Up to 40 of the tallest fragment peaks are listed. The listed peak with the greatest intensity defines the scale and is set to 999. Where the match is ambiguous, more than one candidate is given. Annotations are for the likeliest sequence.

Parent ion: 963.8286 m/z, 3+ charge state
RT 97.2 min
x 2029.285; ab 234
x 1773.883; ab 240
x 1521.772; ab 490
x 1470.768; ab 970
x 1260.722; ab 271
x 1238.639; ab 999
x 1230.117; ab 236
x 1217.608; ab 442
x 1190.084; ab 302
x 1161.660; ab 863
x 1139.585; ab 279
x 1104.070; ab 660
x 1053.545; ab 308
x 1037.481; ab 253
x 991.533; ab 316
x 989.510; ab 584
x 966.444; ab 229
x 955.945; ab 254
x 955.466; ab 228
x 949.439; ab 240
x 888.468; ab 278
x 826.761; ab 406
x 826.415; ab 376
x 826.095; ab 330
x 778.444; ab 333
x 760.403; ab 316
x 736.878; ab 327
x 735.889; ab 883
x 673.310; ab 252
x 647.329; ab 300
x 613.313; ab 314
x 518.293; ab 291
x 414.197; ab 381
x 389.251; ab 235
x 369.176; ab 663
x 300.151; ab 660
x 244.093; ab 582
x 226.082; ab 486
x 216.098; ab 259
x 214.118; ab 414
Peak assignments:
1238.639  y(23)^2+
1161.660  y(10)
300.151  b(3)
1104.070  y(20)^2+
414.197  b(4)
778.444  y(6)
1053.545  y(19)^2+
518.293  y(4)
1139.585  y(21)^2+
1260.722  y(11)
1230.117  y(23)-NH3^2+
389.251  y(3)
Suggested sequence: AVENPTATEIQDVCSAVGLNVFLEKNK, 90%
Molecular formula: C125H205N33O43S
Share of listed intensity explained: 33%
Cleavages seen: 10 of 26
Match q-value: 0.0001
Protein's organism: Homo sapiens
Order not fixed by the main ion series: A1-E3, P5-T6, E9-A16, G18-V21, F22-L23, K25-K27

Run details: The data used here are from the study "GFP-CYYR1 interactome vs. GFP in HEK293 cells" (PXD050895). Organism of origin: Homo sapiens. Recorded for this sample: strain: HEK293; material: cell lysate; extract: GFP-Trap affinity pull-down. Enzyme: trypsin. How were the spectra acquired? On Q Exactive HF-X, using HCD.